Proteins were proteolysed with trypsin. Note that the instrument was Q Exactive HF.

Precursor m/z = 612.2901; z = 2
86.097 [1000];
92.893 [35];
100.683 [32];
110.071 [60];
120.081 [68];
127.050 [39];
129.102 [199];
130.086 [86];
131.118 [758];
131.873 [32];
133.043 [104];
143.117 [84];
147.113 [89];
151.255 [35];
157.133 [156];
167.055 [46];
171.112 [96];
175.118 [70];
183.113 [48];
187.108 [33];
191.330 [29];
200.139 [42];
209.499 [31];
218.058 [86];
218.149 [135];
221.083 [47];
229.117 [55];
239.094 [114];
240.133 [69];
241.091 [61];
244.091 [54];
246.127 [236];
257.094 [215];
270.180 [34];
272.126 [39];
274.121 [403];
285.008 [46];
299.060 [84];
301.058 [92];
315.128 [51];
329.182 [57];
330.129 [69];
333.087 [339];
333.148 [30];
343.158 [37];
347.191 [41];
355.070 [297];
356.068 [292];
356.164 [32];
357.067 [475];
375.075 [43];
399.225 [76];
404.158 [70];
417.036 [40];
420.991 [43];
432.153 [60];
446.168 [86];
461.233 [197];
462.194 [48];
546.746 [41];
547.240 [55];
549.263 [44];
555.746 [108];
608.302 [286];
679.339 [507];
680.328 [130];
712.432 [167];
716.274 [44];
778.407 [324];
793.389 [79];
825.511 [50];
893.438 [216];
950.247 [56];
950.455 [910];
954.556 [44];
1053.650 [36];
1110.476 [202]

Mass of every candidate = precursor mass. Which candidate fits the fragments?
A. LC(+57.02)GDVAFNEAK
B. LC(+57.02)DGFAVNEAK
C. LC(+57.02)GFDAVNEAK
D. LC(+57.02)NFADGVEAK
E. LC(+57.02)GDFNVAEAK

Option A. Matched b and y ions stand at 13 for A, 10 for B, 9 for C, 7 for D and 10 for E.

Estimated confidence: 0.99
Fragment ions:
147.113: y1 +K
218.149: y2 +A
347.191: y3 +E
461.233: y4 +N
608.302: y5 +F
679.339: y6 +A
778.407: y7 +V
893.438: y8 +D
950.455: y9 +G
1110.476: y10 +C(+57.02)
555.746: y10^2
274.121: b2 +LC(+57.02)
446.168: b4 +GD
129.102: y1-H2O
130.086: y1-NH3
200.139: y2-H2O
329.182: y3-H2O
546.746: y10-H2O^2
246.127: a2
143.117: int(VA-CO)
171.112: int(VA)
218.058: int(C(+57.02)G)
244.091: int(NE)
315.128: int(NEA)
333.087: int(C(+57.02)GD)
343.158: int(GDVA)
432.153: int(C(+57.02)GDV)
462.194: int(AFNE)
86.097: imm. L/I
120.081: imm. F
133.043: imm. C(cam)